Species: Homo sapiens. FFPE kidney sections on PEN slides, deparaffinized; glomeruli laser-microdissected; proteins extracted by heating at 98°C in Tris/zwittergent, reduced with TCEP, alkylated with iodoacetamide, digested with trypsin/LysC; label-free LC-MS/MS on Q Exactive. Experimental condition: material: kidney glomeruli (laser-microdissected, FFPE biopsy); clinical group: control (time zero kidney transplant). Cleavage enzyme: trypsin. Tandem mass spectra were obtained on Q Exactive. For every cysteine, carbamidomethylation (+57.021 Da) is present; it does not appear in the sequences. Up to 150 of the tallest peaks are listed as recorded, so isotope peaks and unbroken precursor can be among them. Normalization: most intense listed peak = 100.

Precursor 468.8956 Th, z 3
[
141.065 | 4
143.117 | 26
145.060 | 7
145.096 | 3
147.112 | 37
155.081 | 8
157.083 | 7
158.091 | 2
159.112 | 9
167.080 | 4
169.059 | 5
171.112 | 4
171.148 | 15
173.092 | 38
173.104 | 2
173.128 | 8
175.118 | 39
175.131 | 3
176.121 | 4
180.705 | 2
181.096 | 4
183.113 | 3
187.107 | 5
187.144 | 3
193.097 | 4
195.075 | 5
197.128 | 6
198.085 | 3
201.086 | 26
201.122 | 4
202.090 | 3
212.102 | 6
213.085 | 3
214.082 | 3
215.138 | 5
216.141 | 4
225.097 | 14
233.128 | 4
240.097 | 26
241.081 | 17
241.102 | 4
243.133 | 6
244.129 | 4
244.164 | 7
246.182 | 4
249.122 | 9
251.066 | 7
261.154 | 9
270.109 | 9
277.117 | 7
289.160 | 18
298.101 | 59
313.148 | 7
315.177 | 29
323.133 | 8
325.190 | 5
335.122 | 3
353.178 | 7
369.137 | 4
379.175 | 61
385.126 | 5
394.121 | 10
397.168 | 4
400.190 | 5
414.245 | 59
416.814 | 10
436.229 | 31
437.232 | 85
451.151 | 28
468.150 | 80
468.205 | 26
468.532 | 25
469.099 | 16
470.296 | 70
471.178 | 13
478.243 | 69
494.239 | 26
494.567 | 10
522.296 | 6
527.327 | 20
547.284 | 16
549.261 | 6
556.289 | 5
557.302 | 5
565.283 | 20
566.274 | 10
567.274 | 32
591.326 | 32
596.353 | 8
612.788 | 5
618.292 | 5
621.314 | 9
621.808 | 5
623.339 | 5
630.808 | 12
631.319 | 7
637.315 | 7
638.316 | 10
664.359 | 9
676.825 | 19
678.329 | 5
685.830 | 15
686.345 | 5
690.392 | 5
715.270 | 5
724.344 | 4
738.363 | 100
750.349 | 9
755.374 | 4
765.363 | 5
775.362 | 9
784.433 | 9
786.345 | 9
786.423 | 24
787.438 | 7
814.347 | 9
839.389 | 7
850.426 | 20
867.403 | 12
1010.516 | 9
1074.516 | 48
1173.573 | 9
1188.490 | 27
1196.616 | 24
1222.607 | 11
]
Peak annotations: y1 = 175.118, y3 = 379.175, y4 = 478.243, y5 = 591.326, y6 = 690.392, y7 = 850.426, y8++ = 494.239, y9 = 1074.516, y10 = 1173.573, y11++ = 630.808, b2 = 145.060, b7 = 715.270, b8 = 814.347, y1-NH3 = 158.091, y3-CH4SO = 315.177, y4-CH4SO = 414.245, y5-CH4SO = 527.327, y7-CH4SO = 786.423, y9-CH4SO = 1010.516, y11-CH4SO = 1196.616, b3-H2O = 214.082, b4-H2O = 313.148, internal-SHC = 385.126, y1 M+1 = 176.121
Leading candidate: GSSVSHCVLVGM[+15.9949]R
Probability: 99%
Mods: oxidation on M12 | Formula: C56H97N19O19S2 | Error: +0.0 ppm | Bonds covered: 10 of 12 | Taxon: Homo sapiens | Measured neutral mass: 1403.665 Da